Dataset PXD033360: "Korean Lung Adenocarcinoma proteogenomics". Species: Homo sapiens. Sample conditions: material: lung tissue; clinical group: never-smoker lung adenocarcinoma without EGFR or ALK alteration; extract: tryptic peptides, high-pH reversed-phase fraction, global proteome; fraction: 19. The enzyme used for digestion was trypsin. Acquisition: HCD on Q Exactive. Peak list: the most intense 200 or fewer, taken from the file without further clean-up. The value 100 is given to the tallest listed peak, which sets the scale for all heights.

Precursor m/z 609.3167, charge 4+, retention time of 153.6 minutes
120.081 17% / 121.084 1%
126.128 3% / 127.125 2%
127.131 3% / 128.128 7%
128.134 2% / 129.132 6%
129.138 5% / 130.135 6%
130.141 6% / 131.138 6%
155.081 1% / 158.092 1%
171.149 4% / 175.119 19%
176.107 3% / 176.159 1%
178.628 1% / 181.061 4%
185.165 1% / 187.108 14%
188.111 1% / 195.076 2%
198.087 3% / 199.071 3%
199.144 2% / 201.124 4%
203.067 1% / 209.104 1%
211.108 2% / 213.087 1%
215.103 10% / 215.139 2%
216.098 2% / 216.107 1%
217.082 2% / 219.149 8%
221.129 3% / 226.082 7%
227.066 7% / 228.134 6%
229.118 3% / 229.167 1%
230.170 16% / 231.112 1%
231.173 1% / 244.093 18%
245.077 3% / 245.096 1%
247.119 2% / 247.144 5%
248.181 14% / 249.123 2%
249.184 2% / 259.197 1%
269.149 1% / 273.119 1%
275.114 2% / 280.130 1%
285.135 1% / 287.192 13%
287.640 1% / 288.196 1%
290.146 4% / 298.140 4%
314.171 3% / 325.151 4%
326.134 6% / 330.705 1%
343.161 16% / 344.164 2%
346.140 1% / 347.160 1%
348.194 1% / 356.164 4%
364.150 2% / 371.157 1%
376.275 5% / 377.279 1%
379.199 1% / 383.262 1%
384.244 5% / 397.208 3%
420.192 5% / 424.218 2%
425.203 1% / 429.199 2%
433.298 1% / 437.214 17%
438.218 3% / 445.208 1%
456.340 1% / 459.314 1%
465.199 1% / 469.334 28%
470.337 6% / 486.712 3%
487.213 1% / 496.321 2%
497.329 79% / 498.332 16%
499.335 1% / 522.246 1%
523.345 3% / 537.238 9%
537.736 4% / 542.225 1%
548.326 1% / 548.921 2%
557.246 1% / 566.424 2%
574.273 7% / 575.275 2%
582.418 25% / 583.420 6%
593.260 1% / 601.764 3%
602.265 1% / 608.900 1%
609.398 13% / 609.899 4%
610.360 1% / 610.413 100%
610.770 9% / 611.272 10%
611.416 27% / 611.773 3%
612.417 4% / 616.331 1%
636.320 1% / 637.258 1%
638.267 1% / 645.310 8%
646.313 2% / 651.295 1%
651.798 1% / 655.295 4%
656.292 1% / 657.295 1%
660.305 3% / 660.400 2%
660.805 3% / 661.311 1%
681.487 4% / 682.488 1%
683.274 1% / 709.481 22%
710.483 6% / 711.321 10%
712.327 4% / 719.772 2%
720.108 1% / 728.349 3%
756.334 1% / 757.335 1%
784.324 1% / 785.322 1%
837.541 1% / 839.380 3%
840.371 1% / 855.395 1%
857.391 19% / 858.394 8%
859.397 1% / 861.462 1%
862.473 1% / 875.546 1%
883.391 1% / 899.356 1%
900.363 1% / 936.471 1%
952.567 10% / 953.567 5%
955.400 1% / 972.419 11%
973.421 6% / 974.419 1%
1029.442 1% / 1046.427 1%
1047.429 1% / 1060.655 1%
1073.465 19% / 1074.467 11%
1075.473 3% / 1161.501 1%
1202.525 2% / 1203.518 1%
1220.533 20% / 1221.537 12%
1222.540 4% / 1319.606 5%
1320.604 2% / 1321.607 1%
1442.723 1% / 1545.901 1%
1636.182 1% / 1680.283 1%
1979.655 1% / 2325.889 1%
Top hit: (tmt)-GPLLVQDVVFTDEM(ox)AHFDR
Probability correct: 0.90
Molecular formula: C106[13C]4H169N26[15N]O33S
Calculated monoisotopic mass: 2433.2201 Da
Explained intensity: 50%
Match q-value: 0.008
Assignments: {"175.12": "y1", "290.15": "y2", "437.21": "y3", "574.27": "y4", "287.64": "y4 2+", "645.31": "y5", "346.14": "y8 3+", "287.19": "b1", "384.24": "b2", "497.33": "b3", "709.48": "b5", "837.54": "b6", "952.57": "b7", "158.09": "y1-NH3", "273.12": "y2-NH3", "420.19": "y3-NH3", "557.25": "y4-NH3", "728.35": "y6-CH4SO", "857.39": "y7-CH4SO", "972.42": "y8-CH4SO", "1073.47": "y9-CH4SO", "1220.53": "y10-CH4SO", "1319.61": "y11-CH4SO", "259.20": "a1", "469.33": "a3", "681.49": "a5", "314.17": "internal DVV", "343.16": "internal VQD", "348.19": "internal VFT", "364.15": "internal FTD", "120.08": "imm. F", "230.17": "cleaved tag", "126.13": "reporter ion", "127.13": "reporter ion", "127.13": "reporter ion", "128.13": "reporter ion", "128.13": "reporter ion", "129.13": "reporter ion", "129.14": "reporter ion", "130.14": "reporter ion", "130.14": "reporter ion", "131.14": "reporter ion", "121.08": "imm. F isotope", "231.17": "cleaved tag isotope", "288.20": "b1 isotope", "344.16": "internal VQD isotope", "438.22": "y3 isotope", "470.34": "a3 isotope", "498.33": "b3 isotope", "499.34": "b3 2nd isotope", "575.28": "y4 isotope", "646.31": "y5 isotope", "682.49": "a5 isotope", "710.48": "b5 isotope", "858.39": "y7-CH4SO isotope", "859.40": "y7-CH4SO 2nd isotope", "953.57": "b7 isotope", "973.42": "y8-CH4SO isotope", "974.42": "y8-CH4SO 2nd isotope", "1074.47": "y9-CH4SO isotope", "1075.47": "y9-CH4SO 2nd isotope", "1221.54": "y10-CH4SO isotope", "1222.54": "y10-CH4SO 2nd isotope", "1320.60": "y11-CH4SO isotope", "1321.61": "y11-CH4SO 2nd isotope"}